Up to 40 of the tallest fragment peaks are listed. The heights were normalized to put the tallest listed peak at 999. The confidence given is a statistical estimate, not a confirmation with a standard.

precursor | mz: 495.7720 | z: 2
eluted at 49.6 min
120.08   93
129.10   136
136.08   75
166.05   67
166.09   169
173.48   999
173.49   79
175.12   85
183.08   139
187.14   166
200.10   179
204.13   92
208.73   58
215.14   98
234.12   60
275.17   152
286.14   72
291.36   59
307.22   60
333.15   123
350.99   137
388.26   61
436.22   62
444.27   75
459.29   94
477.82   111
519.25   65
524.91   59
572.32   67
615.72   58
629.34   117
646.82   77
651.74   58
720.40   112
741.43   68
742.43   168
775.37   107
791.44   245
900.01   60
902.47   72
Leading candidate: AQANFALAGK - confident, 99%
Calculated monoisotopic mass: 989.5294 Da
Error: +0.0 ppm
Share of listed intensity explained: 31%
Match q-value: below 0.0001
From protein: Uncharacterized protein (CHLRE_07g333150v5, A0A2K3DK07)
Taxon: Chlamydomonas reinhardtii
Precursor neutral mass: 989.529 Da
Assigned peaks:
F immonium	120.08
y_1-H2O	129.10
b_2-NH3	183.08
b_2	200.10
y_2	204.13
y_3	275.17
int. ANF	333.15
y_4	388.26
y_5	459.29
y_7	720.40
y_8	791.44
y_9-NH3	902.47

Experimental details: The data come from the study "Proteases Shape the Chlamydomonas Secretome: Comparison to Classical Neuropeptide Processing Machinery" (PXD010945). The analysed material came from Chlamydomonas reinhardtii. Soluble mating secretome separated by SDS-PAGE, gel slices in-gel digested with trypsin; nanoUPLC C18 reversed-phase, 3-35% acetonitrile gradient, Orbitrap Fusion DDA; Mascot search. The protease here was trypsin. How were the spectra acquired? On Orbitrap Fusion, using HCD.